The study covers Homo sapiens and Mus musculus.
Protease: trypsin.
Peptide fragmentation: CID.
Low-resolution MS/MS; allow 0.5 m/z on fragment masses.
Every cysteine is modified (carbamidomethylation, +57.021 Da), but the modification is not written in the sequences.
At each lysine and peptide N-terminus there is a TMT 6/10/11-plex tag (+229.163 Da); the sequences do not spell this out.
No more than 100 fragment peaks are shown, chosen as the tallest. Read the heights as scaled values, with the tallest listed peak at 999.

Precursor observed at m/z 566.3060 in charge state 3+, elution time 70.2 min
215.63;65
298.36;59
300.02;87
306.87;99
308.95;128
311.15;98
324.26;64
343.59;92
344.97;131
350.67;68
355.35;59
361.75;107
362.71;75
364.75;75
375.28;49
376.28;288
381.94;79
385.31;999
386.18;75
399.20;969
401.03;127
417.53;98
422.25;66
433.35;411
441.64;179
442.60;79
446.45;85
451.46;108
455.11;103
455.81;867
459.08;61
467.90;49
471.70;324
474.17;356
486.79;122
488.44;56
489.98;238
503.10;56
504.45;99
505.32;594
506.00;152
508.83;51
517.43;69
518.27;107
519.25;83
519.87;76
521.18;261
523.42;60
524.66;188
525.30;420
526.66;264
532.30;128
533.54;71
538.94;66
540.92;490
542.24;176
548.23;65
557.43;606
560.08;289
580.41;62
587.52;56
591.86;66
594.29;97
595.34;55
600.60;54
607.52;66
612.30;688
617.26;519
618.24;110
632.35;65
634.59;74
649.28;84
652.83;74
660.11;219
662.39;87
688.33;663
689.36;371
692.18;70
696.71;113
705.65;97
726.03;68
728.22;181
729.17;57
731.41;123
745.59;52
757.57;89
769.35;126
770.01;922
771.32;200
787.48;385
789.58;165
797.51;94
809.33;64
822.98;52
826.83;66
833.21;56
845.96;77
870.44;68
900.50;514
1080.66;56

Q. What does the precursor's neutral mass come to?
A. With 1.00728 as the proton mass, (m/z − 1.00728) × 3 = 1695.896 Da.

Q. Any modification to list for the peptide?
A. No, nothing to report.

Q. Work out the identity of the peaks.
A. 617.26 is y5; 688.33 is y6 +A; 787.48 is y7 +V; 900.50 is y8 +L; 612.30 is y10 2+ +WH; 474.17 is b2 +DE; 399.20 is b4 2+ +WH; 455.81 is b5 2+ +L; 505.32 is b6 2+ +V; 1080.66 is b7 +A; 540.92 is b7 2+; 632.35 is a3; 769.35 is a4 or y7-H2O; 618.24 is y5 M+1; 689.36 is y6 M+1

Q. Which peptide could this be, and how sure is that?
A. DEWHLVAPMLTR [99%]

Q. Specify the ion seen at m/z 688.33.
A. m/z 688.33 is labelled y6, which refers to the last 6 residues (APMLTR), charge 1+.

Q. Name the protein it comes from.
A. Kelch-like ECH-associated protein 1 (KEAP1, Q14145, Homo sapiens), residues 448 to 459 (shared; other genes: 1).

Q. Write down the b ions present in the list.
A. b2, b4, b5, b6 and b7.

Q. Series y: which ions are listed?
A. y5, y6, y7, y8 and y10.